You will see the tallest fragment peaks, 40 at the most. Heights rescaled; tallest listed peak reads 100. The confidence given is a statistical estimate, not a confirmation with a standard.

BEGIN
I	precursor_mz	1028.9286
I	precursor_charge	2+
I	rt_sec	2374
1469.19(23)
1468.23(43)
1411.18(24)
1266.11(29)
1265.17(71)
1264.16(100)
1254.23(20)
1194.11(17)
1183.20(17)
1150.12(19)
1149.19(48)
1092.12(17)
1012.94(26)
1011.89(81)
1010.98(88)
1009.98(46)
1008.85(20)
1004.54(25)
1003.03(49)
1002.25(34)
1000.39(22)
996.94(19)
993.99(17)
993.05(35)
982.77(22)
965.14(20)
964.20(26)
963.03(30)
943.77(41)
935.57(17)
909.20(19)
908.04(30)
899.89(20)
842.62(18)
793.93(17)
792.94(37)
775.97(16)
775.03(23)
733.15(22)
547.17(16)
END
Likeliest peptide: VASDSEGFN(+0.98)GEDDGELTEGK - firm, 98%
PTMs: deamidation on N9; Elemental formula: C83H125N21O40; Monoisotopic mass: 2055.8393 Da; Mass error: +1.6 ppm; Matched intensity: 49%; Bonds covered: 11 of 19; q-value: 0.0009; Stretches of unproven order: V1-A2, S5-E6, G14-E15, L16-K20
Peak assignments: {"y12": 1264.16, "y12 13C": 1265.17, "y11": 1149.19, "y14": 1468.23, "y18 2+": 943.77, "b8": 792.94, "b9": 908.04, "y9": 963.03, "y13": 1411.18, "y14 13C": 1469.19, "b8-H2O": 775.03, "y7": 733.15, "y17 2+": 899.89, "b9 13C": 909.20, "y11 13C": 1150.12, "y16 2+": 842.62, "b8 13C": 793.93, "y10": 1092.12, "y5": 547.17}

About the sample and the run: Digestion protease: trypsin. Fragmented using CID. MS2 resolution: low (0.5 m/z tolerance).